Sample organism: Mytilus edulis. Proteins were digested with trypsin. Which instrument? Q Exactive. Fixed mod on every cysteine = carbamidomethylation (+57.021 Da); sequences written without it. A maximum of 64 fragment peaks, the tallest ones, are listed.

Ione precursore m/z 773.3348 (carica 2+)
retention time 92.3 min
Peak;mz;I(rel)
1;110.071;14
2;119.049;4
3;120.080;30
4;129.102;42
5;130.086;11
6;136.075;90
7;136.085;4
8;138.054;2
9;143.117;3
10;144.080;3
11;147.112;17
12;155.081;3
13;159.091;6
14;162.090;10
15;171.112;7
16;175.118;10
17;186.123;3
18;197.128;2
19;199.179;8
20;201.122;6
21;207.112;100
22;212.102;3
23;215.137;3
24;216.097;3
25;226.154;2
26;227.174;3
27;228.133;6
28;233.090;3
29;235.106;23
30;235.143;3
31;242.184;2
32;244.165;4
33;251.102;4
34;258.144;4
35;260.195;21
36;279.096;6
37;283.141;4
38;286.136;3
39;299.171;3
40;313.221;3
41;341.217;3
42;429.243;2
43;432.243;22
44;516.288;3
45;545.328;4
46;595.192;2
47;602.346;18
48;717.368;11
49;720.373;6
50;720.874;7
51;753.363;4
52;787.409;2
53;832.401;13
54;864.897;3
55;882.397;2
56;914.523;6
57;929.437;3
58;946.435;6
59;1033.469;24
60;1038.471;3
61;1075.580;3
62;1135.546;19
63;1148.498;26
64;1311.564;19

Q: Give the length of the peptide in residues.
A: 14 residues long.

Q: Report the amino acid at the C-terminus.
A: Lysine, symbol K.

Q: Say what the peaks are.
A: 147.11 y(1) +K, 260.20 y(2) +L, 432.24 y(4) +GD, 545.33 y(5) +I, 602.35 y(6) +G, 717.37 y(7) +D, 832.40 y(8) +D, 946.44 y(9) +N, 1033.47 y(10) +S, 1148.50 y(11) +D, 1311.56 y(12) +Y, 235.11 b(2) +SF, 129.10 y(1)-H2O, 130.09 y(1)-NH3, 242.18 y(2)-H2O, 207.11 a(2), 143.12 int. GI-CO, 171.11 int. GI, 228.13 int. GIG, 251.10 int. YD-CO, 279.10 int. YD, 286.14 int. DGI, 120.08 imm(F), 136.08 imm(Y)

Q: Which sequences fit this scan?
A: SFYDSNDDGIGDLK
Confidence: near certain

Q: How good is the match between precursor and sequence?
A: Theoretical m/z 773.3388; mass error -5.2 ppm.

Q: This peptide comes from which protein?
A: SLC3A1 (MEDL_23333, A0A8S3RII7), residues 119 to 132.

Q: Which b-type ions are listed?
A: b2.